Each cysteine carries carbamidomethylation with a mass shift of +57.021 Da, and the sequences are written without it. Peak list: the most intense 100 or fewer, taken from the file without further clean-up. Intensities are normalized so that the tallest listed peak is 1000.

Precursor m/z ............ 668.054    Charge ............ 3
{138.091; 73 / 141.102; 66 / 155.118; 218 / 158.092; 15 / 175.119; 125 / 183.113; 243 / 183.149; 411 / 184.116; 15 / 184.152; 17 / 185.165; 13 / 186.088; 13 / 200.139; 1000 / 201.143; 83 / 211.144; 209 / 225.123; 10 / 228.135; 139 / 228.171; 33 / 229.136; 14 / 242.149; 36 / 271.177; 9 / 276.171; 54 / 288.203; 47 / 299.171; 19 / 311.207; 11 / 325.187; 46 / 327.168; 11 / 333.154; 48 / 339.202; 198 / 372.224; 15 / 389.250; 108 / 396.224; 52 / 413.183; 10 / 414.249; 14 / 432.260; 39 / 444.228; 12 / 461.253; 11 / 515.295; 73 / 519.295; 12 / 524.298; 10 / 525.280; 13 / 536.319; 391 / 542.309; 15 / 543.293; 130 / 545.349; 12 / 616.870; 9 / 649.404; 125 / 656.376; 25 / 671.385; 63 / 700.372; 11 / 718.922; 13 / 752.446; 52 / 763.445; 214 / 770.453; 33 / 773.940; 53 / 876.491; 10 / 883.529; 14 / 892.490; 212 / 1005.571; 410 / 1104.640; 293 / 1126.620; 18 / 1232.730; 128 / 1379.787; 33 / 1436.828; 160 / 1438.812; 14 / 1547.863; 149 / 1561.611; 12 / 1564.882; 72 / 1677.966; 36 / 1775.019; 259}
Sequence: NLPLQGFKVLENIFTLR
Chance of being right: 99%
Mods: none
Elemental formula: C94H152N24O24
Cleavages seen: 14 of 16
Precursor neutral mass: 2001.140 Da
Order not fixed by the main ion series: N1-L2, G6-F7
Fragment ions: [(175.119, "y1"), (288.203, "y2"), (389.250, "y3"), (536.319, "y4"), (649.404, "y5"), (763.445, "y6"), (892.490, "y7"), (1005.571, "y8"), (1104.640, "y9"), (1232.730, "y10"), (616.870, "y10^2"), (1436.828, "y12"), (718.922, "y12^2"), (1564.882, "y13"), (1677.966, "y14"), (1775.019, "y15"), (228.135, "b2"), (325.187, "b3"), (158.092, "y1-NH3"), (271.177, "y2-NH3"), (372.224, "y3-NH3"), (519.295, "y4-NH3"), (1547.863, "y13-NH3"), (773.940, "y13-H2O^2"), (200.139, "a2"), (183.149, "int(LP-CO)"), (186.088, "int(QG)"), (211.144, "int(LP)"), (228.171, "int(KV)"), (242.149, "int(LQ)"), (276.171, "int(FK)"), (299.171, "int(LQG)"), (333.154, "int(QGF)"), (339.202, "int(PLQ)"), (396.224, "int(PLQG)"), (432.260, "int(GFKV)"), (461.253, "int(QGFK)"), (543.293, "int(PLQGF)"), (671.385, "int(PLQGFK)"), (184.152, "int(LP-CO) M+1"), (201.143, "a2 M+1"), (229.136, "b2 M+1")]

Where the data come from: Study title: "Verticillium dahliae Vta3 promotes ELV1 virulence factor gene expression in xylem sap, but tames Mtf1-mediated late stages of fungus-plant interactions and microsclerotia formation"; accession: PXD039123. Derived from Verticillium dahliae JR2. Experimental condition: strain: JR2; material: mycelium; medium: potato dextrose medium; time: 5 days growth; extract: GFP-Trap pull-down eluate. Proteolysis: trypsin. The mass spectrometer used for acquisition was Q Exactive HF. These are deconvoluted peaks, so an ion of higher charge, the precursor included, can appear at its 1+ m/z.